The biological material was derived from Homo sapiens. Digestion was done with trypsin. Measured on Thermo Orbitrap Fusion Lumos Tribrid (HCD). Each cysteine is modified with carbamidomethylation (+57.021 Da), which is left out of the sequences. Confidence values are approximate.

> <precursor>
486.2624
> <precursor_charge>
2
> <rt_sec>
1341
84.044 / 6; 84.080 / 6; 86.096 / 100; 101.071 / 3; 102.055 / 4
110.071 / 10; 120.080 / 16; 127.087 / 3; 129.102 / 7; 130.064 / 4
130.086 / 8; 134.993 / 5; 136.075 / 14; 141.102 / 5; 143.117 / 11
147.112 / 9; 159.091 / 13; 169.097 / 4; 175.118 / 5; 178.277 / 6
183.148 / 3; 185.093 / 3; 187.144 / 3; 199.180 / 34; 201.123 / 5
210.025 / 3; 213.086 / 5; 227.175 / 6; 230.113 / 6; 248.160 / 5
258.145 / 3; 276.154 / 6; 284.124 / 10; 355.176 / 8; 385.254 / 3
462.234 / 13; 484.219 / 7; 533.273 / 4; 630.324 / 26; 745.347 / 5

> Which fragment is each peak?
147.112: y1 +K, 276.154: y2 +E, 462.234: y3 +W, 533.273: y4 +A, 630.324: y5 +P, 745.347: y6 +D, 227.175: b2 +LL, 129.102: y1-H2O, 130.086: y1-NH3, 258.145: y2-H2O, 199.180: a2, 141.102: internal PA-CO, 169.097: internal PA, 185.093: internal DP-CO, 213.086: internal DP, 284.124: internal DPA, 355.176: internal PAW, 484.219: internal PAWE, 84.044: immonium E-H2O, 84.080: immonium K-NH3, 86.096: immonium L/I, 102.055: immonium E, 159.091: immonium W

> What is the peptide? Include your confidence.
LLDPAWEK
Confidence: high
Competing matches: -

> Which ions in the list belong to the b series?
b2.

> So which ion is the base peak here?
m/z 86.096 is assigned as immonium L/I, that is, the immonium ion of leucine or isoleucine.

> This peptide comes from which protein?
Alpha-actinin-1 (ACTN1, P12814), residues 24 to 31 (shared; other genes: 3).